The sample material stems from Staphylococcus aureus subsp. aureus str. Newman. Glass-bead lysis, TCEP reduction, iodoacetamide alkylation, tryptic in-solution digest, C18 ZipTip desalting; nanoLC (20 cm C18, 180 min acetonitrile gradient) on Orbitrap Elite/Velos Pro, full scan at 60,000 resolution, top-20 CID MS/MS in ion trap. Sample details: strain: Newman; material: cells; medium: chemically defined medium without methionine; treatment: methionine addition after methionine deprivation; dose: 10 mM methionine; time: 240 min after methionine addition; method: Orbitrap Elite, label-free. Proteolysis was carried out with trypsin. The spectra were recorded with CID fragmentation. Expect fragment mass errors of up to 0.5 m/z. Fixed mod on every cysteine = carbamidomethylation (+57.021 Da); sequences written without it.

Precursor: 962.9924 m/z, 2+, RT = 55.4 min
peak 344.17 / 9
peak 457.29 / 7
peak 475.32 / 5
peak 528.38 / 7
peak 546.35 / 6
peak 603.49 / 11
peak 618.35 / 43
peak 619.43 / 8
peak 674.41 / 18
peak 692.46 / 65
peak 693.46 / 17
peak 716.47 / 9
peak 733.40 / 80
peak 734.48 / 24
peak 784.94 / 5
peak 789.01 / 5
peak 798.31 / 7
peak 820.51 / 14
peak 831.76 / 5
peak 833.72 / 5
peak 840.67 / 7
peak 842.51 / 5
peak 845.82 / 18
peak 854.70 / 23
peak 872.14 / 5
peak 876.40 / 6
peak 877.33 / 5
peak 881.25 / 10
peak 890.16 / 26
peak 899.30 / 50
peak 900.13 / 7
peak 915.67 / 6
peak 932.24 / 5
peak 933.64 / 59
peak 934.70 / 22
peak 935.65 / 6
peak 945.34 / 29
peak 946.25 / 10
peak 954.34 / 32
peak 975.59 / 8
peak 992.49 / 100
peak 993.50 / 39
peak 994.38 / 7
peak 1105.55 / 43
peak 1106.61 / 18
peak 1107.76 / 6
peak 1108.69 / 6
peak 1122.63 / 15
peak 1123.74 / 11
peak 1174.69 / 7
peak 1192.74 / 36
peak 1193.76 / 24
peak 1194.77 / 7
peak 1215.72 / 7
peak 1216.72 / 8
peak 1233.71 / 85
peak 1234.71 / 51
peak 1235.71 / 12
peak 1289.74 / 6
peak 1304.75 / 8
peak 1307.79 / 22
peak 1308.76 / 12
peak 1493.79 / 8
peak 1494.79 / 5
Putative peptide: RQAFDDSGDLKPYTIAK
Reliability: high
Also possible: none
Formula: C85H133N23O28
Calculated monoisotopic mass: 1923.9690 Da
Error: +0.6 ppm
Matched intensity: 74%
Bond coverage: 7 of 16
From protein: Uncharacterized protein (NWMN_2048, A0A0H3KI18)
Protein positions: 118-134
Species: Staphylococcus aureus
Labelled peaks: 692.46 [y6], 933.64 [y8], 1192.74 [y11], 1307.79 [y12], 618.35 [b5], 733.40 [b6], 992.49 [b9], 1233.71 [b11], 1493.79 [b13], 854.70 [b15 2+], 890.16 [b16 2+], 674.41 [y6-H2O], 915.67 [y8-H2O], 1174.69 [y11-H2O], 1289.74 [y12-H2O], 716.47 [b6-NH3], 975.59 [b9-NH3], 1215.72 [b11-H2O], 1216.72 [b11-NH3], 475.32 [a4], 820.51 [y7 or b7], 1105.55 [b10 or y10], 954.34 [p-H2O 2+], 619.43 [b5 isotope], 693.46 [y6 isotope], 734.48 [b6 isotope], 934.70 [y8 isotope], 993.50 [b9 isotope], 1193.76 [y11 isotope], 1234.71 [b11 isotope], 1308.76 [y12 isotope], 1494.79 [b13 isotope]